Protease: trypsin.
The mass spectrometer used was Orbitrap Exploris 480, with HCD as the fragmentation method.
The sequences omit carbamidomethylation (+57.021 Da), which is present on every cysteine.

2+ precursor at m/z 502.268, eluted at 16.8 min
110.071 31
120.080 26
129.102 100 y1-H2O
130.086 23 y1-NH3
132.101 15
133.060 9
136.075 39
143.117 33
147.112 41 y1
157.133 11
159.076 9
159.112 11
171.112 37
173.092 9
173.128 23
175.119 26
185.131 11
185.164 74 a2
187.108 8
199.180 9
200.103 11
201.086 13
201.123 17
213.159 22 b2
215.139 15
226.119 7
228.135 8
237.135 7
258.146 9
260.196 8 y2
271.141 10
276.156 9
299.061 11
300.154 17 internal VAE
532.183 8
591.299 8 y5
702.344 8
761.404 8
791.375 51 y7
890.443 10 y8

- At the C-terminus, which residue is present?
  The residue is lysine (K).

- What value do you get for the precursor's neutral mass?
  Take the m/z, subtract 1.00728, multiply what remains by 2, and you get 1002.521 Da.

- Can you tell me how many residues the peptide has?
  9 residues in total.

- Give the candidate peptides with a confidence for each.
  LVAEDDTIK (confidence 99%)

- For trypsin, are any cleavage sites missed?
  No missed cleavages.

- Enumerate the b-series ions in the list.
  b2.

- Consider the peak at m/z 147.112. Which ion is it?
  Ion: y1. m/z: 147.112. Corresponds to the last residue (K), charge 1+.

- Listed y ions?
  y1, y2, y5, y7 and y8.